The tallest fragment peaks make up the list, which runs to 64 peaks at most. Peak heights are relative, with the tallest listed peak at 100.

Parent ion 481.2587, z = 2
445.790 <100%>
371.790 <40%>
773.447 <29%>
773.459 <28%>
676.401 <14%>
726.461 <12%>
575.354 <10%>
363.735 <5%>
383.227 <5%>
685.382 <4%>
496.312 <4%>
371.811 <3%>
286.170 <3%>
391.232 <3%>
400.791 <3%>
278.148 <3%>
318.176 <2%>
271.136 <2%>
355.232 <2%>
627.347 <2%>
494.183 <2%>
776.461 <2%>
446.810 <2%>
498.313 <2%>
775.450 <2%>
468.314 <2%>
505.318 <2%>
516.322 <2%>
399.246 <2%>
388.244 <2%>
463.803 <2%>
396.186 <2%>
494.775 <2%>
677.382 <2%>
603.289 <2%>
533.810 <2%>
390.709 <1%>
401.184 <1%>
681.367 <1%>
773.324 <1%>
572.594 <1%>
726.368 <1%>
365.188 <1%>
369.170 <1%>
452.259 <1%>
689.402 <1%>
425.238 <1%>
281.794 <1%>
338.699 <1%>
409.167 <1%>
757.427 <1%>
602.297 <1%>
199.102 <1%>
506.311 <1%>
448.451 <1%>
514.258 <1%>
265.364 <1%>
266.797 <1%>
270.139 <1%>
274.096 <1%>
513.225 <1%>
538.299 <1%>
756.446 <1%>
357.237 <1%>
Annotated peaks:
278.148	y2
338.699	y6^2
391.232	y3
575.354	y5
676.401	y6
756.446	y7-NH3
773.459	y7
Suggested sequence: GMPTAIIMK (95%)
Monoisotopic mass: 960.5136 Da
Explained intensity: 18%
Backbone bonds with an ion: 5 of 8
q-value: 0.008
Observed mass: 960.503 Da

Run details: Peptides were produced with trypsin as the protease.